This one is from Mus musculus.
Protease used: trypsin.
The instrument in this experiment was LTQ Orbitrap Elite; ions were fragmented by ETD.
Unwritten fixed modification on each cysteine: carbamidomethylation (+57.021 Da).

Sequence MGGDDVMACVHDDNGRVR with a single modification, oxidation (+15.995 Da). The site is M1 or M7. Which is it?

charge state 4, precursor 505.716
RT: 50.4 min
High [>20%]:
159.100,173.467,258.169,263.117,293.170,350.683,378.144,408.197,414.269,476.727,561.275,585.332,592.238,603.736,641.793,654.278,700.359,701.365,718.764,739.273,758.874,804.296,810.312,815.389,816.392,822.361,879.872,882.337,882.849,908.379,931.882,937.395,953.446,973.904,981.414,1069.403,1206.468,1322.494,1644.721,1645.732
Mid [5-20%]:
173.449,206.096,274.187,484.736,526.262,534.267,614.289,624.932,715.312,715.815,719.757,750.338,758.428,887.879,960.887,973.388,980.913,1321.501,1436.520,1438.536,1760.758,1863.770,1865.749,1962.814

MGGDDVM(ox)ACVHDDNGRVR, with M7 as the site. Compatible with c3+ at 263.117, c4+ at 378.144 and z14++ at 822.361: M7. Not compatible: M1.

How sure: 0.99
Ion assignments:
ion	m/z
y2+	274.187
z1+	159.100
z2+	258.169
z3+	414.269
z5+	585.332
z5++	293.170
z6+	700.359
z6++	350.683
z7+	815.389
z7++	408.197
z8++	476.727
z9++	526.262
z11++	641.793
z12++	715.312
z14++	822.361
z15++	879.872
z16++	908.379
z17+++	624.932
c2+	206.096
c3+	263.117
c4+	378.144
c6+	592.238
c7+	739.273
c8+	810.312
c10+	1069.403
c11+	1206.468
c11++	603.736
c12+	1321.501
c13+	1436.520
c13++	718.764
c15++	804.296
c17++	931.882
z6+H+	701.365
z7+H+	816.392
z8+H+	953.446
z14+H+	1644.721
z12++ M+1	715.815
c12+ M+1	1322.494
z14+H+ M+1	1645.732